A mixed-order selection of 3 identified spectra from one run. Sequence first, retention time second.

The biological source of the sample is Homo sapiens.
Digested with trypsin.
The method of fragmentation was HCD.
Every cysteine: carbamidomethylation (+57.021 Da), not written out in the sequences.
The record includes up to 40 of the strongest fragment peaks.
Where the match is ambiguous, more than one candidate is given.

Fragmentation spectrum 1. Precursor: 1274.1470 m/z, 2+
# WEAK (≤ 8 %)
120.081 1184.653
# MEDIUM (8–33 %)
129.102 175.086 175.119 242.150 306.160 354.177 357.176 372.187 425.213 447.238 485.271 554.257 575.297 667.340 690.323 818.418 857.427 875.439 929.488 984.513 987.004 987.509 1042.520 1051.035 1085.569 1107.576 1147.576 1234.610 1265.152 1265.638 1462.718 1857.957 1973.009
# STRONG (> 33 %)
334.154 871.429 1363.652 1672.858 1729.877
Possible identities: {"FWIQDKGPIVESYIGFIESYR": "99%"}
Peak annotations: 120.08 immonium F, 175.12 y1, 242.15 int(IQ), 306.16 a2, 334.15 b2, 357.18 int(IQD), 372.19 int(QDK), 425.21 y3, 447.24 b3, 485.27 int(IQDK), 554.26 y4, 575.30 b4, 667.34 y5, 690.32 b5, 818.42 b6, 857.43 b7-H2O, 871.43 y7, 875.44 b7, 929.49 y16++, 984.51 y8, 987.00 y17++, 987.51 y17++ 13C, 1042.52 y18-NH3++, 1051.04 y18++, 1085.57 b9, 1107.58 y19++, 1147.58 y9, 1184.65 b10, 1234.61 y10, 1265.15 precursor-H2O++, 1265.64 precursor-NH3++, 1363.65 y11, 1462.72 y12, 1672.86 y14, 1729.88 y15, 1857.96 y16, 1973.01 y17
Recorded at 62.6 min

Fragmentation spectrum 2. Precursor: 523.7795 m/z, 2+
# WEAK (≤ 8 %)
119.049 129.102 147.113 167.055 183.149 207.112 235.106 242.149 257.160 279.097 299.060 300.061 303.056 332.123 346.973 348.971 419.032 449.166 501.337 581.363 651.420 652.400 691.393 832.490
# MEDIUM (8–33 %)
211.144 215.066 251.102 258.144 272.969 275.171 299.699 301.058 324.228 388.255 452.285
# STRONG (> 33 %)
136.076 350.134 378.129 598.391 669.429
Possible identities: {"(ac)-GDYAPILQK": "99%"}
Peak annotations: 129.10 y1-H2O, 136.08 immonium Y, 147.11 y1, 183.15 int(PI-CO), 207.11 int(YA-CO), 211.14 int(PI), 215.07 b2, 235.11 int(YA), 242.15 int(LQ), 251.10 int(DY-CO), 257.16 y2-H2O, 258.14 y2-NH3, 275.17 y2, 279.10 int(DY), 299.70 y5++, 324.23 int(PIL), 350.13 a3, 378.13 b3, 388.26 y3, 449.17 b4, 452.29 int(PILQ), 501.34 y4, 581.36 y5-NH3, 598.39 y5, 652.40 y6-NH3, 669.43 y6, 832.49 y7
Recorded at 45.3 min

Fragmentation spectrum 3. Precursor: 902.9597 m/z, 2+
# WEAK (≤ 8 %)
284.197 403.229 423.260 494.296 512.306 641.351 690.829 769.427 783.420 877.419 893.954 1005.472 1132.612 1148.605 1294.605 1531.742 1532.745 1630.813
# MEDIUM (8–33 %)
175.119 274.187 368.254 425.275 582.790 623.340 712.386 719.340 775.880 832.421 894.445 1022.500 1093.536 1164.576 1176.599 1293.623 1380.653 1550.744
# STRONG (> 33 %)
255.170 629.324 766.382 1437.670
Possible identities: {"(ac)-VILGSEAAQQHPEEVR": "99%"}
Peak annotations: 175.12 y1, 255.17 b2, 274.19 y2, 284.20 int(ILG), 368.25 b3, 403.23 y3, 425.28 b4, 494.30 b5-H2O, 512.31 b5, 582.79 y10++, 623.34 b6-H2O, 629.32 y5, 641.35 b6, 690.83 y12++, 712.39 b7, 719.34 y13++, 766.38 y6, 775.88 y14++, 783.42 b8, 832.42 y15++, 877.42 y7-NH3, 893.95 precursor-H2O++, 894.45 y7, 1005.47 y8-NH3, 1022.50 y8, 1093.54 y9, 1148.61 a11, 1164.58 y10, 1176.60 b11, 1293.62 y11, 1380.65 y12, 1437.67 y13, 1531.74 b14, 1532.75 y14-H2O, 1550.74 y14, 1630.81 b15
Recorded at 44.8 min